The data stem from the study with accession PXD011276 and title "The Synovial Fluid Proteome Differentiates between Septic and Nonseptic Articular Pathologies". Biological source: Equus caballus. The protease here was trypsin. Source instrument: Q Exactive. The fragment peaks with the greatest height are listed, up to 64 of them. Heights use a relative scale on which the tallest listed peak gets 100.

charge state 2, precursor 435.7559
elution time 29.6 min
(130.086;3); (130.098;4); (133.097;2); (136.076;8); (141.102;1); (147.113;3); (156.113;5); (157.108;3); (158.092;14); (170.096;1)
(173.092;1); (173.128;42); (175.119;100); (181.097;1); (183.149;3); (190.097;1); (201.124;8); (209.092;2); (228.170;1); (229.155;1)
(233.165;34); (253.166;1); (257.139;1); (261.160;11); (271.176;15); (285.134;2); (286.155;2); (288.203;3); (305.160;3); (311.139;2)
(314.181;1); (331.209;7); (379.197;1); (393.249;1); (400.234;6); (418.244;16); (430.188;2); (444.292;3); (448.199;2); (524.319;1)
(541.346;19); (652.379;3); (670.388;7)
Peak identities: 157.108 = y1-H2O | 158.092 = y1-NH3 | 173.128 = a2 | 175.119 = y1 | 201.124 = b2 | 271.176 = y5^2+ | 444.292 = y4 | 524.319 = y5-NH3 | 541.346 = y5 | 652.379 = y6-H2O | 670.388 = y6
Suggested sequence: LSEPVAVR [90%]
Modifications: none; Elemental formula: C38H67N11O12; Calculated mass: 869.4971 Da; Mass error: +0.2 ppm; Matched intensity: 61%